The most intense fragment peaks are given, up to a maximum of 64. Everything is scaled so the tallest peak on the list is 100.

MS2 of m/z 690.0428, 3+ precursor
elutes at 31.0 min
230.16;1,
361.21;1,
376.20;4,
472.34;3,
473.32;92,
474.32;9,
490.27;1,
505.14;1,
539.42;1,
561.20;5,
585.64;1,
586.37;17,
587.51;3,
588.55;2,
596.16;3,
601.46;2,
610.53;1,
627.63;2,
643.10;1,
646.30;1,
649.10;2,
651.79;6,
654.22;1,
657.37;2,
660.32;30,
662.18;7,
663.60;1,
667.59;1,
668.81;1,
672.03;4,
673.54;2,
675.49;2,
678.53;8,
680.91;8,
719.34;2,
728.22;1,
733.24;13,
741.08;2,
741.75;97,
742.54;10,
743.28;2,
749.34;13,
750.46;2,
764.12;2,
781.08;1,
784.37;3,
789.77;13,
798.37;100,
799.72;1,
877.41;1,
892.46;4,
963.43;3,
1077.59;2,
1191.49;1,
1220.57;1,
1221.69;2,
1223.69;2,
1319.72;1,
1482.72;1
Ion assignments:
376.20 y1
473.32 y2
586.37 y3
749.34 y4
472.34 b2
892.46 b5
963.43 b6
1077.59 b7
596.16 b8^2
660.32 b9^2
741.75 b10^2
798.37 b11^2
733.24 b10-H2O^2 or b10-NH3^2
474.32 y2 isotope
587.51 y3 isotope
750.46 y4 isotope
Peptide: [TMT6plex]-ELEYQANNQYIPK[TMT6plex]
Confidence: 99%
Next best: nothing close
Monoisotopic mass: 2067.1043 Da
Mass error: +1.1 ppm
Share of listed intensity explained: 77%
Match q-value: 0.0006
Protein match: UDP-glucuronic acid decarboxylase 1 (Uxs1, Q91XL3)
Position in protein: 394-406
Species: Mus musculus

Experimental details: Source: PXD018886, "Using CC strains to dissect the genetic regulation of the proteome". The sample under study is from Mus musculus. Liver lysed in urea/EPPS, reduced, alkylated, Lys-C/trypsin digested, TMT11plex labelled with pooled reference channel, basic pH reversed-phase fractionation (12 of 24 fractions), nanoLC on Accucore C18, Orbitrap Fusion Lumos SPS-MS3. Experimental condition: material: liver; strain: Collaborative Cross inbred strains (mixed); mixed: 10 Collaborative Cross mice of both sexes plus pooled reference channel. Proteins were digested with trypsin. Precursors were fragmented using CID; instrument: Orbitrap Fusion Lumos. Expect fragment mass errors of up to 0.5 m/z.